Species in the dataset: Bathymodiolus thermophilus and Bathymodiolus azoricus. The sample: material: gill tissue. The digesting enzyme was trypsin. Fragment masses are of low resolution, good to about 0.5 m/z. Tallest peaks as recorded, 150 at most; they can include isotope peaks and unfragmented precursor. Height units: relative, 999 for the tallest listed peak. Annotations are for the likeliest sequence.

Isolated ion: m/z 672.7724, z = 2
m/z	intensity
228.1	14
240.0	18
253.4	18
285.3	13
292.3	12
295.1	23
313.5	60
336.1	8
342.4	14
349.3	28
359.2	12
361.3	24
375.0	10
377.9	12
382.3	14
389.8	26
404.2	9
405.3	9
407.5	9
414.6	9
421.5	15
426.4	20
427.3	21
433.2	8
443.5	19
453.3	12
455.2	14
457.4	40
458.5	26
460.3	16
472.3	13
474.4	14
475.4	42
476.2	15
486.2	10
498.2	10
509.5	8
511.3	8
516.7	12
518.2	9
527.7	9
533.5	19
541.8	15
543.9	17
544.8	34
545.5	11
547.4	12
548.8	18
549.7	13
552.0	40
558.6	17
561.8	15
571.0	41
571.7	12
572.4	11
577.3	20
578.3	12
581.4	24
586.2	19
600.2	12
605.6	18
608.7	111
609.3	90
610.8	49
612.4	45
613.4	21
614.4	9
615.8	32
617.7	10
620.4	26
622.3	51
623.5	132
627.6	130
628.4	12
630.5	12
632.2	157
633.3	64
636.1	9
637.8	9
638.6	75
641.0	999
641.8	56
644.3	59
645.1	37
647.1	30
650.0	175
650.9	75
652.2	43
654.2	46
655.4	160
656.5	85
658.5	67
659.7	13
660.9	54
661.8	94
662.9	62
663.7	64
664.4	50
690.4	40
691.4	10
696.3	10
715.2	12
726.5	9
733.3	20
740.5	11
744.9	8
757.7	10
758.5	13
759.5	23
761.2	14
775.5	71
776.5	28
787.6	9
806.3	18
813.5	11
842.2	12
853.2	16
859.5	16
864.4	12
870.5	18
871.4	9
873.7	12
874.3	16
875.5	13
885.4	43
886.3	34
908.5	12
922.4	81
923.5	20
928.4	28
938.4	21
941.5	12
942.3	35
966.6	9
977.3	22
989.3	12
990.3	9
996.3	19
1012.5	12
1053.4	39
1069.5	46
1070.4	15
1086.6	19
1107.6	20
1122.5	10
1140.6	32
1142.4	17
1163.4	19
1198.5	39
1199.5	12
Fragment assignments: 475.4 is y4; 612.4 is y5; 775.5 is y6; 922.4 is y7; 1053.4 is y8; 1140.6 is y9; 1069.5 is b9; 1198.5 is b10; 552.0 is b5-H2O; 476.2 is y4 isotope; 613.4 is y5 isotope; 776.5 is y6 isotope; 923.5 is y7 isotope; 1070.4 is b9 isotope; 1199.5 is b10 isotope
Proposed sequence: GM[Oxidation]SMM[Oxidation]YHAQEK 0.85; GM[Oxidation]SM[Oxidation]MYHAQEK 0.05
Elemental formula: C54H85N15O19S3
Precursor mass error: -0.4 ppm
Explained intensity: 10%
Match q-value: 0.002
Observed mass: 1343.530 Da
Residues the ladder does not order: G1-M2, A8-Q9